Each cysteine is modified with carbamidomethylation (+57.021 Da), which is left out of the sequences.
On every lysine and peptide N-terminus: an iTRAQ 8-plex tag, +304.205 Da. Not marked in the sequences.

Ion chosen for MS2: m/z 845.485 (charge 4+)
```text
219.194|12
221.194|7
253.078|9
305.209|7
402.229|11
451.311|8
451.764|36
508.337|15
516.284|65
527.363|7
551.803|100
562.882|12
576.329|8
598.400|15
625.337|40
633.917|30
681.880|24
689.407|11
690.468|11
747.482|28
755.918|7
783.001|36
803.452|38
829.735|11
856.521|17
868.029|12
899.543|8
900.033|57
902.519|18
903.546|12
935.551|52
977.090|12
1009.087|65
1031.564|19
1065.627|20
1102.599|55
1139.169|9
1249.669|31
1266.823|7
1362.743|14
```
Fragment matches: 305.209: intact tag, 451.311: y(1), 508.337: y(2), 527.363: y(4)²⁺, 562.882: y(5)²⁺, 576.329: b(3), 598.400: y(6)²⁺, 633.917: y(7)²⁺, 689.407: b(4), 747.482: y(9)²⁺, 783.001: y(10)²⁺, 803.452: b(5), 856.521: y(11)²⁺, 868.029: y(12)-CH4SO²⁺, 900.033: y(12)²⁺, 902.519: b(6), 903.546: y(13)-CH4SO²⁺, 935.551: y(13)²⁺, 977.090: y(14)-CH4SO²⁺, 1009.087: y(14)²⁺, 1031.564: b(7), 1065.627: y(15)²⁺, 1102.599: b(8), 1139.169: y(16)²⁺, 1249.669: b(9), 1266.823: y(7), 1362.743: b(10)
Putative peptide: GVDINVEAFLFASM[Oxidation]ANLAAALKGK
Conf.: 0.99
Modifications: oxidation on M14
Formula: C132[13C]21H252N37[15N]3O42S
Calculated monoisotopic mass: 3377.9149 Da
Explained intensity: 64%
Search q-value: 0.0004
Source protein: Sugar phosphate transporter domain-containing protein (PTTT1_LOCUS26180, A0A8J9SAG9)
Protein positions: 140-163
Organism: Phaeodactylum tricornutum
Observed mass: 3377.911 Da
Order not fixed by the main ion series: G1-D3, N16-L17, L21-K22

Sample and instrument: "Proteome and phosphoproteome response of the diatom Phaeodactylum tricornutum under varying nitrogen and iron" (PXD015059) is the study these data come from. Organism: Phaeodactylum tricornutum. Experimental condition: material: cells. Digest: trypsin. Analysis was carried out on LTQ Orbitrap Velos.